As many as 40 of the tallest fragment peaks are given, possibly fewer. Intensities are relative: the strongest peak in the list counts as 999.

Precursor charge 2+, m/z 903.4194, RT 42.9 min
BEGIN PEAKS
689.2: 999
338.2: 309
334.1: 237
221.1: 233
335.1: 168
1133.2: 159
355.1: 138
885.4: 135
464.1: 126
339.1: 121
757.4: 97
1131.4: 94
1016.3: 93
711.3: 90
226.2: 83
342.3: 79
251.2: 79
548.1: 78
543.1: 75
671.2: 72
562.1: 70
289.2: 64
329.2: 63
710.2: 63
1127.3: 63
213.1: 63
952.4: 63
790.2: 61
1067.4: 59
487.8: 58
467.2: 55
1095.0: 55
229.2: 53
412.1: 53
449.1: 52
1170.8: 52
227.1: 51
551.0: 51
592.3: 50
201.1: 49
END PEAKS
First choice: GYLIDLDGTM[+15.9949]YNGTEK, fairly high, 90%
Modified residues: oxidation on M10
Error: +2.9 ppm
Protein match: 5'-nucleotidase YutF (yutF, O32125)
Protein positions: 6-21
Taxon: Bacillus subtilis
Measured neutral mass: 1804.824 Da
Interpreted peaks:
BEGIN PEAKS
689.2: 999 "n/a"
338.2: 309 "n/a"
334.1: 237 "b3"
221.1: 233 "b2"
335.1: 168 "n/a"
1133.2: 159 "n/a"
355.1: 138 "n/a"
885.4: 135 "n/a"
464.1: 126 "n/a"
339.1: 121 "n/a"
757.4: 97 "n/a"
1131.4: 94 "y10"
1016.3: 93 "y9"
711.3: 90 "y6"
226.2: 83 "n/a"
342.3: 79 "n/a"
251.2: 79 "n/a"
548.1: 78 "n/a"
543.1: 75 "n/a"
671.2: 72 "y12-H2O^2+"
562.1: 70 "b5"
289.2: 64 "n/a"
329.2: 63 "n/a"
710.2: 63 "n/a"
1127.3: 63 "n/a"
213.1: 63 "n/a"
952.4: 63 "n/a"
790.2: 61 "n/a"
1067.4: 59 "a10"
487.8: 58 "n/a"
467.2: 55 "n/a"
1095.0: 55 "n/a"
229.2: 53 "n/a"
412.1: 53 "n/a"
449.1: 52 "n/a"
1170.8: 52 "n/a"
227.1: 51 "n/a"
551.0: 51 "n/a"
592.3: 50 "n/a"
201.1: 49 "n/a"
END PEAKS

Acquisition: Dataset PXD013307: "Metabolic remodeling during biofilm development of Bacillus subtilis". Species: Bacillus subtilis subsp. subtilis NCIB 3610 = ATCC 6051 = DSM 10. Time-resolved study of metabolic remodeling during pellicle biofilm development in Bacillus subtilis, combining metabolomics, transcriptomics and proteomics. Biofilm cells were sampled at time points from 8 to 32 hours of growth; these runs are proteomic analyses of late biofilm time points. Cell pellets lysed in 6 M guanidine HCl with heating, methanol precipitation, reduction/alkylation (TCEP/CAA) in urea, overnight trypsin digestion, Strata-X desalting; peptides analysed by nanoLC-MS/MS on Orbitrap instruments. Sample details: strain: NCIB 3610; material: pellicle biofilm cells; time: 28 h. Protease for the digest: trypsin. The fragments were produced by HCD. Fragment tolerance: 0.5 m/z.